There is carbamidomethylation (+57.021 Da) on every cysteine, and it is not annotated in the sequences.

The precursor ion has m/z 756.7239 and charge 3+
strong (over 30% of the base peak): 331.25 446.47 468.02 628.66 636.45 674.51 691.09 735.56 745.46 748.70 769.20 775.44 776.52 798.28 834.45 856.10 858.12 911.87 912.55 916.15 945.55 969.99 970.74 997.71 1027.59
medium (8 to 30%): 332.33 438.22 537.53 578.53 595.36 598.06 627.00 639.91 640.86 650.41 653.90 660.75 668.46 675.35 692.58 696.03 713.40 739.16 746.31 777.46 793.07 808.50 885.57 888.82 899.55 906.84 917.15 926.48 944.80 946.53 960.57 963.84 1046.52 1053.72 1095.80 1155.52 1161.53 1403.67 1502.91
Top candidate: APVGIVVGNAGCVEGLTDLDPSK
Match confidence: very high, 99%
Formula: C97H162N26O34S; Mass error: +1.4 ppm; Protein: Purple acid phosphatase (ACA1_107440, L8GNJ7); Residues: 322-344; Species: Acanthamoeba castellanii; Neutral mass: 2267.150 Da; Order taken from the database: A1-I5, G8-A10, G11-V13, D18-L19, P21-K23
Marked peaks: 331.25 = y3; 446.47 = y4; 674.51 = y6; 775.44 = y7; 945.55 = y9; 696.03 = y13(2+); 916.15 = y18(2+); 438.22 = b5; 537.53 = b6; 636.45 = b7; 598.06 = b13(2+); 691.09 = b15(2+); 798.28 = b17(2+); 911.87 = b19(2+); 578.53 = y11-H2O(2+); 960.57 = b20-H2O(2+); 675.35 = y6+i; 946.53 = y9+i

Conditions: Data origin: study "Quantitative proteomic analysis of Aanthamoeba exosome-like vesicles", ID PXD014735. Organism: Acanthamoeba castellanii. The sample: strain: ATCC 30010; material: extracellular vesicles from culture supernatant; medium: PYG medium (proteose peptone yeast extract glucose); extract: exosome-like vesicle protein, trypsin digest, desalted. Proteolysis was carried out with trypsin. Fragment spectra were generated by CID and measured on LTQ Orbitrap. Expect fragment mass errors of up to 0.5 m/z.